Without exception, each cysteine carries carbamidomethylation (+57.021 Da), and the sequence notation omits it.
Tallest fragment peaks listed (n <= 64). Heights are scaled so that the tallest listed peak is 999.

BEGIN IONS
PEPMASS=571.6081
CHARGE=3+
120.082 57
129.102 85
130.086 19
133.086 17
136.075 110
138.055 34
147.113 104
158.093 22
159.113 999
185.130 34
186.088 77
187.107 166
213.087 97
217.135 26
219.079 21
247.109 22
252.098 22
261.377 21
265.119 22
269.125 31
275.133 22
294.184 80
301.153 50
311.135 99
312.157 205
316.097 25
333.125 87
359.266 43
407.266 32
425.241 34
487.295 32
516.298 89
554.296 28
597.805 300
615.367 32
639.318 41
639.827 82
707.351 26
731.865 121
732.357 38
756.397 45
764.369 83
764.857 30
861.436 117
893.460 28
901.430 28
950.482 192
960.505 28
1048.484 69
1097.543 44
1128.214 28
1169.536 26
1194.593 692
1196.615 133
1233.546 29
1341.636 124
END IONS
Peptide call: SVNAM[+15.9949]PFGHAYDLFK
Reliability: 99%
Elemental formula: C79H113N19O22S | Calculated mass: 1711.8028 Da | Error: -0.2 ppm | Matched intensity: 65% | Bond coverage: 11 of 14 | Source protein: Exosome complex component 10 homolog (LOC113502926, A0A7E5WIJ7) | Position in protein: 33-47 | Species: Trichoplusia ni | Precursor neutral mass: 1711.802 Da | Order not fixed by the main ion series: S1-V2, A10-D12
Explained peaks: F immonium 120.082, y1-H2O 129.102, y1-NH3 130.086, Y immonium 136.075, y1 147.113, internal-NA-CO 158.093, a2 159.113, internal-NA 186.088, b2 187.107, internal-AM[+15.9949] 219.079, y2 294.184, b3 301.153, internal-NAM[+15.9949] 333.125, y3 407.266, y10²⁺ 597.805, y6 756.397, y7 893.460, y8 950.482, y9 1097.543, y10 1194.593, y11 1341.636

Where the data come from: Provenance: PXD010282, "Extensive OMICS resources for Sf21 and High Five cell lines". The study's record names Spodoptera frugiperda and Trichoplusia ni. Sample details: strain: High Five; material: cells; extract: tryptic peptides, high pH reversed-phase prefractionated; method: MaxQuant Andromeda peak list, HCD FTMS. Proteolytic enzyme: trypsin. Note that fragments of known charge are reported as if singly charged.